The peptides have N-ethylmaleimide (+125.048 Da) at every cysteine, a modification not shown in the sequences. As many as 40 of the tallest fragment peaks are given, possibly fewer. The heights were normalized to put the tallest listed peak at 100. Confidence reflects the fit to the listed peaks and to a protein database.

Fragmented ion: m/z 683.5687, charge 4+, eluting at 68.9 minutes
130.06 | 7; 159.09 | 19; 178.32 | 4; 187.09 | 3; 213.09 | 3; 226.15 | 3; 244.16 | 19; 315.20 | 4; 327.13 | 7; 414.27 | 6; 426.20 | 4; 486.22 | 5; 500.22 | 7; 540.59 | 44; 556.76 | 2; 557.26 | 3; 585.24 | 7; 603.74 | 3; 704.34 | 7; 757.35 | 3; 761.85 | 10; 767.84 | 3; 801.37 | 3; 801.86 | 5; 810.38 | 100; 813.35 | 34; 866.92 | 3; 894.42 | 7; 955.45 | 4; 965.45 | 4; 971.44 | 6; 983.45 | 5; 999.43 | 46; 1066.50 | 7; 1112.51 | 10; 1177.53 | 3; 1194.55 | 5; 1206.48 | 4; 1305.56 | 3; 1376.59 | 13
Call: NADHFVEWIPN(+0.98)NVQTAHCDVAPK, 85% or NADHFVEWIPNN(+0.98)VQTAHCDVAPK, 10%
Too few site-determining ions to place the modification firmly.
Modified residues: deamidation on N11
Elemental formula: C121H175N33O38S
Monoisotopic mass: 2730.2497 Da
Precursor mass error: -1.4 ppm
Share of listed intensity explained: 87%
Bond coverage: 14 of 22
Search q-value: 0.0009
Order not fixed by the main ion series: N1-F5, V6-E7, N12-V13, C18-D19, P22-K23
Peak assignments (best match):
  244.16 y2
  315.20 y3
  414.27 y4
  757.35 y6
  894.42 y7
  965.45 y8
  1066.50 y9
  1194.55 y10
  704.34 y12²⁺
  761.85 y13²⁺
  810.38 y14²⁺
  540.59 y14³⁺
  866.92 y15²⁺
  585.24 b5
  813.35 b7
  999.43 b8
  500.22 b8²⁺
  1112.51 b9
  556.76 b9²⁺
  226.15 y2-H2O
  1177.53 y10-NH3
  801.37 y14-H2O²⁺
  801.86 y14-NH3²⁺
  971.44 a8
  213.09 internal PN(+0.98)
  327.13 internal PN(+0.98)N
  426.20 internal PN(+0.98)NV
  159.09 imm W

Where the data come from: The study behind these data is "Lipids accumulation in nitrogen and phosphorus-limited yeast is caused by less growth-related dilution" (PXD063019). The study covers Yarrowia lipolytica and Rhodotorula toruloides. The sample: strain: IFO0880; material: cells; method: label-free data-dependent acquisition, Orbitrap Fusion Lumos. Proteolysis: trypsin. Fragmentation technique: HCD.